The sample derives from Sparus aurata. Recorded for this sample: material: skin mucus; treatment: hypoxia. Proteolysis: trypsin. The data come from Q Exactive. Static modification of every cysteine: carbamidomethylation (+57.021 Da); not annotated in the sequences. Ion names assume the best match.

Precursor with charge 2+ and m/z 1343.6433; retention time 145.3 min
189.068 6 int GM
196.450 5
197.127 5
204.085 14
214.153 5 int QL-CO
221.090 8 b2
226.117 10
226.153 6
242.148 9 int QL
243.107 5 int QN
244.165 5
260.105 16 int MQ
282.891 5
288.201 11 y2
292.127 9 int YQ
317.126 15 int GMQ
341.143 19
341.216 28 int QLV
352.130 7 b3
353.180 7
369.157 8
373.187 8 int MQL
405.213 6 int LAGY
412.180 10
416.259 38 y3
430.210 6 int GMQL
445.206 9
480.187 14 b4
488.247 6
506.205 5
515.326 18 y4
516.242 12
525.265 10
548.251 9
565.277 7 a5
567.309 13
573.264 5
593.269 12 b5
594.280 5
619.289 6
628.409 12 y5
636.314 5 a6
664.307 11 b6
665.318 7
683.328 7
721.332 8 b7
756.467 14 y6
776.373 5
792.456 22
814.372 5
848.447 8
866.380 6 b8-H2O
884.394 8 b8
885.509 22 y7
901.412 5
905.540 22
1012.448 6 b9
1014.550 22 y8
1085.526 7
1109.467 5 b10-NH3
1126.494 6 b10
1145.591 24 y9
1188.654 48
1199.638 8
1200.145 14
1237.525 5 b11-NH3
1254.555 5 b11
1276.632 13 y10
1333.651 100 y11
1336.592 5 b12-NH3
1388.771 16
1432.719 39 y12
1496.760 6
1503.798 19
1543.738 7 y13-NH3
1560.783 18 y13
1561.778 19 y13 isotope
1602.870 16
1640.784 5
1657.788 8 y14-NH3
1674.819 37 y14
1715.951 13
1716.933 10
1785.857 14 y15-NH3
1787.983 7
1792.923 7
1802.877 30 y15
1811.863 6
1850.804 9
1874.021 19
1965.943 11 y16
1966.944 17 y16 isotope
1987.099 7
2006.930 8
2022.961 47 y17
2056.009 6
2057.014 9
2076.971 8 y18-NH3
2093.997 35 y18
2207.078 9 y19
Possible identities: {"YGMQLAGYQNQVGMMEEQLVQLR": "secure"}
Elemental formula: C115H184N32O36S3 | Monoisotopic mass: 2685.2713 Da | Precursor error: +0.3 ppm | Matched intensity: 62% | Cleavages seen: 20 of 22 | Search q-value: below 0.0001 | Protein: Keratin, type I cytoskeletal 13-like (LOC115575999, A0A671WEC4) | Protein's organism: Sparus aurata